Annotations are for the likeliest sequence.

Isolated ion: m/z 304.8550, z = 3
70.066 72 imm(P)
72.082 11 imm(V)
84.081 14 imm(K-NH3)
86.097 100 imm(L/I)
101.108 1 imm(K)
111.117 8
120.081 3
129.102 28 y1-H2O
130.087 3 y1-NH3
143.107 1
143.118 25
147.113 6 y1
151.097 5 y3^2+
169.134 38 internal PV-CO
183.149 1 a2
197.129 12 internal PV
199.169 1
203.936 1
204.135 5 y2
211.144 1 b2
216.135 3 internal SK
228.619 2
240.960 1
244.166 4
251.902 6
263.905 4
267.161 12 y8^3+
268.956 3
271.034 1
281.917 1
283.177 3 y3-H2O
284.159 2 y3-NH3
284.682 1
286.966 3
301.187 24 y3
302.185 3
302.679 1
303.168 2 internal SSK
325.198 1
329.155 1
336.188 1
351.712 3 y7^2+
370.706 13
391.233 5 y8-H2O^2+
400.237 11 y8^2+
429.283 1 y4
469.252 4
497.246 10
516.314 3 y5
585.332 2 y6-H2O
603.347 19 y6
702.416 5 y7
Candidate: LPVSSKPGK
Probability: 0.99
Lower-ranked matches: none in contention
Chemical formula: C41H73N11O12
Precursor mass error: -0.9 ppm
Explained intensity: 79%
Bonds covered: 8 of 8
Observed mass: 911.543 Da
Residues whose order the peaks leave open: none

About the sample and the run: Sample origin: Homo sapiens. Sample conditions: method: label-free. Protein cleavage by trypsin. These are HCD spectra.